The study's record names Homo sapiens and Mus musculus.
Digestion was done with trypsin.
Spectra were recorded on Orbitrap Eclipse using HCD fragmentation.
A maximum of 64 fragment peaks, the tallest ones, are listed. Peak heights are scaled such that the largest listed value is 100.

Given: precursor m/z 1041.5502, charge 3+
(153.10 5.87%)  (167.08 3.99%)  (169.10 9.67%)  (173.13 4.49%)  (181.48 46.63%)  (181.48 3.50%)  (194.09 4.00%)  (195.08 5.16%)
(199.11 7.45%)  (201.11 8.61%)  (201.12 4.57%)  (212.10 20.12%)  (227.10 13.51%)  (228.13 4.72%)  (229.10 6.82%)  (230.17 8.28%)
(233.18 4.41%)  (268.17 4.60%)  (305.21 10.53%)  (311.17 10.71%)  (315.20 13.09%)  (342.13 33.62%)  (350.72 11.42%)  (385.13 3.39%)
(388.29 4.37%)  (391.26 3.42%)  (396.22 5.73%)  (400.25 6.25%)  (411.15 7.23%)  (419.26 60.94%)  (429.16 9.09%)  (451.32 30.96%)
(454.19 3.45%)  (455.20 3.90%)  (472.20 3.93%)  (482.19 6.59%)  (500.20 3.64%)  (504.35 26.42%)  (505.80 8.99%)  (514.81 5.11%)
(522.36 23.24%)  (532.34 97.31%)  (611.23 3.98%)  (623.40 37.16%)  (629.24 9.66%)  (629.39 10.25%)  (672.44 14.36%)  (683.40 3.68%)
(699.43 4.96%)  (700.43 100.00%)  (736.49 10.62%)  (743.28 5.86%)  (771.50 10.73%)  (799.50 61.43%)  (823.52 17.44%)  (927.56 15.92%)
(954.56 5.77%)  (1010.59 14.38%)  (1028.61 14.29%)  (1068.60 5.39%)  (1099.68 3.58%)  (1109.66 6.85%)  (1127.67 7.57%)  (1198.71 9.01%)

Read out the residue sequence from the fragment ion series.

Given a precursor m/z of 1041.5502 and a charge of 3+, the neutral mass equals 3121.629 Da.

y ladder (C-terminus first), start = water + proton (19.018):
y1 451.32: +432.30 = K(+304.21)
y2 522.36: +71.04 = A
y3 623.40: +101.04 = T
y4 736.49: +113.09 = L/I
y5 823.52: +87.03 = S
y6 954.56: +131.04 = M
y7 1068.60: +114.04 = N
Between the last y ion and the whole peptide (MH+): 2054.04 = unidentified residues

b fragments, read from the N-terminus, starting with one proton (1.007):
b1 419.26: +418.25 = N with the terminal +304.21
b2 532.34: +113.08 = L/I
b3 629.39: +97.05 = P
b4 700.43: +71.04 = A
b5 799.50: +99.07 = V
b6 927.56: +128.06 = Q
b7 1028.61: +101.05 = T
b8 1127.67: +99.06 = V
b9 1198.71: +71.04 = A

Given the precursor mass, the b ion at 1198.71 and the y ion at 1068.60 break bonds that are 856.33 apart: unidentified residues

From these steps alone: (tmtpro)-NLPAVQTVA[856.33]NMSLTAK(tmtpro). Read L as L or I.

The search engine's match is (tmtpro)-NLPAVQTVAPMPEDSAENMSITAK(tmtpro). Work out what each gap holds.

856.33 Da is PMPEDSAE, whose residues add up to 856.327.
The peptide's calculated mass is 3121.628 Da.

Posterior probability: 99%
Assignments:
169.10 internal PA
173.13 internal TV-CO
199.11 internal PE-CO
201.11 internal PM-CO
201.12 internal TV
227.10 internal PE
228.13 internal VQ
229.10 internal PM
268.17 internal PAV
305.21 tag ion
342.13 internal PED
391.26 a1
396.22 internal PAVQ
419.26 b1
429.16 internal PEDS
451.32 y1
455.20 internal PMPE
500.20 internal PEDSA
504.35 a2
522.36 y2
532.34 b2
623.40 y3
629.24 internal PEDSAE
629.39 b3
672.44 a4
683.40 b4-NH3
700.43 b4
736.49 y4
771.50 a5
799.50 b5
823.52 y5
927.56 b6
954.56 y6
1010.59 b7-H2O
1028.61 b7
1068.60 y7
1099.68 a8
1109.66 b8-H2O
1127.67 b8
1198.71 b9